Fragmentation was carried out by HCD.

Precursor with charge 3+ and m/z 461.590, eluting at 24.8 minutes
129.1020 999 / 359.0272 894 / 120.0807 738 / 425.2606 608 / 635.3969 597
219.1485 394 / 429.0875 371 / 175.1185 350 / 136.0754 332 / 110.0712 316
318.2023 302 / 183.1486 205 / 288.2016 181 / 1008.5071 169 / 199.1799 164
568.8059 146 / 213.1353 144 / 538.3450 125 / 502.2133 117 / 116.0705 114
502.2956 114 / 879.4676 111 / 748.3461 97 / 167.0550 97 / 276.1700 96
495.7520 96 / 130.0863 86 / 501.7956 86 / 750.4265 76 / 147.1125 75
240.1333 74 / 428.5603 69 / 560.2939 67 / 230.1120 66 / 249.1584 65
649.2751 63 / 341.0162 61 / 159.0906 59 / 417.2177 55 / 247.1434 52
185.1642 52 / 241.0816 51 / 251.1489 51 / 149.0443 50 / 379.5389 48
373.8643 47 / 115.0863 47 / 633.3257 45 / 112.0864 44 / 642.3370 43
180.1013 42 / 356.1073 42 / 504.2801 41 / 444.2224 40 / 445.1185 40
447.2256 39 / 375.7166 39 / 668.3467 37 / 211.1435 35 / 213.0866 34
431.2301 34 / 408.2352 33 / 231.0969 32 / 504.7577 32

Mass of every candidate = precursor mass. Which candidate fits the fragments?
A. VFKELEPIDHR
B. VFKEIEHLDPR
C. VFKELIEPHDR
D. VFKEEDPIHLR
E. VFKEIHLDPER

D, peptide VFKEEDPIHLR. The number of matched b and y ions is 8 for A, 8 for B, 8 for C, 18 for D and 8 for E.

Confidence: 90%
Interpreted peaks: Imm-F (120.0807), y3 (425.2606), y5 (635.3969), a2 (219.1485), y1 (175.1185), Imm-H (110.0712), y5(2+) (318.2023), int PI-CO (183.1486), y2 (288.2016), y8 (1008.5071), y9(2+) (568.8059), y3(2+) (213.1353), y4 (538.3450), int KEED (502.2133), y7 (879.4676), b6 (748.3461), int FK (276.1700), y8-H2O(2+) (495.7520), y6 (750.4265), y10(3+) (428.5603), y9-NH3(2+) (560.2939), b2 (247.1434), int IH (251.1489), y9(3+) (379.5389), b5 (633.3257), Imm-R-NH3 (112.0864), y10(2+) (642.3370), b4 (504.2801), y6(2+) (375.7166), int PI (211.1435), int DP (213.0866), y7-H2O(2+) (431.2301), y3-NH3 (408.2352), y8(2+) (504.7577)